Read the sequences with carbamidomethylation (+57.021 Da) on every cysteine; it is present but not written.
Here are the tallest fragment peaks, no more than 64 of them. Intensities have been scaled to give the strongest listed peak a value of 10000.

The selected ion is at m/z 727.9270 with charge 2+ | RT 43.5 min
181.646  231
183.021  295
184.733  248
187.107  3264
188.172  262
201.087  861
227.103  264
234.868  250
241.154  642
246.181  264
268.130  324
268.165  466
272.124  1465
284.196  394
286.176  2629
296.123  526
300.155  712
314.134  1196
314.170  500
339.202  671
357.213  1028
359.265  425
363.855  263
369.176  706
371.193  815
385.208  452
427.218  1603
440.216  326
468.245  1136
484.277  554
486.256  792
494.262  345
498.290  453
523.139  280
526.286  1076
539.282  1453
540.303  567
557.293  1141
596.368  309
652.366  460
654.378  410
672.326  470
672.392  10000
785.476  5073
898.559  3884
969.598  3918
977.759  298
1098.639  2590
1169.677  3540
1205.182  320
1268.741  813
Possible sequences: {"SVVAEAIIPSEIVK": "99%"}
Molecular formula: C66H115N15O21
Theoretical neutral mass: 1453.8392 Da
Error: +0.2 ppm
Explained intensity: 87%
Bonds covered: 9 of 13
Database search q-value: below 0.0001
Species: Chaetomium thermophilum
Identified fragments:
187.107 → b2
201.087 → internal-AE
246.181 → y2
268.165 → b3-H2O
272.124 → internal-AEA
286.176 → b3
296.123 → internal-PSE-H2O
300.155 → internal-VAE
314.134 → internal-PSE
314.170 → internal-EAI
339.202 → b4-H2O
357.213 → b4
359.265 → y3
371.193 → internal-VAEA
385.208 → internal-AEAI
427.218 → internal-IPSE
468.245 → b5-H2O
486.256 → b5
526.286 → internal-PSEIV
539.282 → b6-H2O
557.293 → b6
652.366 → b7-H2O
654.378 → y6-H2O
672.392 → y6
785.476 → y7
898.559 → y8
969.598 → y9
1098.639 → y10
1169.677 → y11
1268.741 → y12

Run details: The sample material stems from Thermochaetoides thermophila. Experimental condition: material: purified mitochondrial complex I. Digestion of the proteins employed trypsin. The peptide ions were fragmented by HCD; the mass spectrometer was Orbitrap Fusion Lumos.